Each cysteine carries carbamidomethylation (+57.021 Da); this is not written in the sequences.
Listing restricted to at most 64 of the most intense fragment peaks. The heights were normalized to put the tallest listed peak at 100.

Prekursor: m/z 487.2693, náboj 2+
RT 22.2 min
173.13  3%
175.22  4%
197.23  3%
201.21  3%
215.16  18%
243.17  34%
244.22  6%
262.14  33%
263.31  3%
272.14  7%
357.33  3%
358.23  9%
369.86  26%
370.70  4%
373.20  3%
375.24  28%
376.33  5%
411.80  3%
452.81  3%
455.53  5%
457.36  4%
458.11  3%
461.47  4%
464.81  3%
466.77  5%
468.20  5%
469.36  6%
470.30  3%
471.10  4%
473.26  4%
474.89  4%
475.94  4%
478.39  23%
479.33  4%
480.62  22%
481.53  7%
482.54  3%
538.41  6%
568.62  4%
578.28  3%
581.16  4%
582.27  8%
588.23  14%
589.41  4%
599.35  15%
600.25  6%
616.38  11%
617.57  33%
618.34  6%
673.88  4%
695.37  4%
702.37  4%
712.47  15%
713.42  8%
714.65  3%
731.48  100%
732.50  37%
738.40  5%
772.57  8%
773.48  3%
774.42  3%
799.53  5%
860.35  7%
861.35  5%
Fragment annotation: 175.22 y1 +R, 262.14 y2 +S, 375.24 y3 +I, 616.38 y5 +QL, 731.48 y6 +D, 243.17 b2 +LE, 358.23 b3 +D, 599.35 b5 +QL, 712.47 b6 +I, 799.53 b7 +S, 468.20 b4-18, 582.27 b5-17, 695.37 b6-17, 215.16 a2, 478.39 precursor-18(2+), 376.33 y3 13C, 600.25 b5 13C, 732.50 y6 13C
Candidate peptides:
1) LEDQLISR, probability 99%
Precursor mass error: +0.0 ppm; Explained intensity: 57%; Bonds covered: 5 of 7; Species: Eubacterium limosum; Precursor neutral mass: 972.524 Da; Order not shown by the fragments: L1-E2, Q4-L5

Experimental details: Sample origin: Eubacterium limosum. Sample conditions: strain: ATCC 8486; material: cells; medium: defined medium with 50 mM proline betaine; treatment: growth substrate proline betaine. The protease used was trypsin. The experiment used Orbitrap Fusion as its mass spectrometer. Fragment masses are of low resolution, good to about 0.5 m/z.